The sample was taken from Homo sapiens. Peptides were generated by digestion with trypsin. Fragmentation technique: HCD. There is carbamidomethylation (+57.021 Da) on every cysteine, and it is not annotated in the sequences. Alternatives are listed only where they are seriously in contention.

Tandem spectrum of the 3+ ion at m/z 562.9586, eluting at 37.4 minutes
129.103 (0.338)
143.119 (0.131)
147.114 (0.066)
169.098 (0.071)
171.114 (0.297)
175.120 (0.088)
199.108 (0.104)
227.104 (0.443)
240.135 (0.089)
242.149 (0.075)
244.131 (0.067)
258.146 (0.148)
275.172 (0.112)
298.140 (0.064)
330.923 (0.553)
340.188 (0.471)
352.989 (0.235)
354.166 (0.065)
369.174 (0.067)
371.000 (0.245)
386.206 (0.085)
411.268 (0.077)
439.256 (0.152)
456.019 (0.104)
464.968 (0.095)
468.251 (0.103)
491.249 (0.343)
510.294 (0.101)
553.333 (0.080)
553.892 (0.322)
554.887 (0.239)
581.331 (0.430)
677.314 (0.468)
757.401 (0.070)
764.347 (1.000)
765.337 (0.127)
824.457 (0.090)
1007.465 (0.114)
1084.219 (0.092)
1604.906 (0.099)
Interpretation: VAAPEIVSGVSGESEQK - 99%
PTMs: none | Calculated mass: 1685.8472 Da | Error: +4.0 ppm | Intensity explained: 66% | Backbone bonds with an ion: 11 of 16
Ion assignments:
129.103 (0.338) y1-18
143.119 (0.131) a2
147.114 (0.066) y1
169.098 (0.071) int AP
171.114 (0.297) b2
175.120 (0.088) ?
199.108 (0.104) int PE-28
227.104 (0.443) int PE
240.135 (0.089) int AAP
242.149 (0.075) b3
244.131 (0.067) int VSG
258.146 (0.148) y2-17
275.172 (0.112) y2
298.140 (0.064) int APE
330.923 (0.553) ?
340.188 (0.471) int PEI
352.989 (0.235) ?
354.166 (0.065) ?
369.174 (0.067) ?
371.000 (0.245) ?
386.206 (0.085) y3-18
411.268 (0.077) ?
439.256 (0.152) int PEIV
456.019 (0.104) ?
464.968 (0.095) ?
468.251 (0.103) b5
491.249 (0.343) y4
510.294 (0.101) ?
553.333 (0.080) ?
553.892 (0.322) ?
554.887 (0.239) ?
581.331 (0.430) b6
677.314 (0.468) y6
757.401 (0.070) ?
764.347 (1.000) y7
765.337 (0.127) ?
824.457 (0.090) b9
1007.465 (0.114) y10
1084.219 (0.092) ?
1604.906 (0.099) ?